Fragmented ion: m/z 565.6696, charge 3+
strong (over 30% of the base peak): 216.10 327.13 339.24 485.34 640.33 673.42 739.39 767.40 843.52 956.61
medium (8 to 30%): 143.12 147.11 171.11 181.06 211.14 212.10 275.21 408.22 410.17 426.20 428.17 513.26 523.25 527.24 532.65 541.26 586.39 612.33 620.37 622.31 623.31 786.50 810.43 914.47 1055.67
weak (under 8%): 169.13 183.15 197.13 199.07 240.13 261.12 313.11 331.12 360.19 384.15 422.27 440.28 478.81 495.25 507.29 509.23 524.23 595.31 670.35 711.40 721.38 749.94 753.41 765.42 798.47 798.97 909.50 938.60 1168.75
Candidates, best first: {"VPNDTIVLGLSTPLKK": 0.99}
Mods: none | Molecular formula: C77H135N19O23 | Calculated monoisotopic mass: 1693.9978 Da | Mass error: -6.4 ppm | Explained intensity: 75% | Bonds covered: 13 of 15 | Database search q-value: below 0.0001 | Protein: Leucine-rich repeat domain-containing protein (Fjoh_3343, A5FEK9) | Neutral mass: 1693.987 Da | Order taken from the database: N3-D4, P13-L14
Assignments: 147.11 -> y1; 275.21 -> y2; 485.34 -> y4; 586.39 -> y5; 673.42 -> y6; 786.50 -> y7; 843.52 -> y8; 422.27 -> y8²⁺; 956.61 -> y9; 478.81 -> y9²⁺; 1055.67 -> y10; 749.94 -> y14²⁺; 798.47 -> y15²⁺; 532.65 -> y15³⁺; 197.13 -> b2; 426.20 -> b4; 527.24 -> b5; 640.33 -> b6; 739.39 -> b7; 909.50 -> b9; 938.60 -> y9-H2O; 509.23 -> b5-H2O; 622.31 -> b6-H2O; 721.38 -> b7-H2O; 169.13 -> a2; 612.33 -> a6; 711.40 -> a7; 143.12 -> LG-CO internal; 171.11 -> LG internal; 183.15 -> PL-CO internal; 211.14 -> PL internal; 212.10 -> PN internal; 313.11 -> NDT-H2O internal; 327.13 -> PND internal; 331.12 -> NDT internal; 339.24 -> PLK internal; 428.17 -> PNDT internal; 440.28 -> TPLK internal; 541.26 -> PNDTI internal; 798.97 -> y15²⁺ isotope

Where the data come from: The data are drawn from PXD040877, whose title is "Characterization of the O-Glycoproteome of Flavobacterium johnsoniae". Sample from Flavobacterium johnsoniae UW101. Sample details: strain: UW101; material: soluble fraction; extract: SDS-PAGE gel bands, trypsin digest. The peptides come from proteins digested with trypsin. Instrument: Orbitrap Fusion Lumos.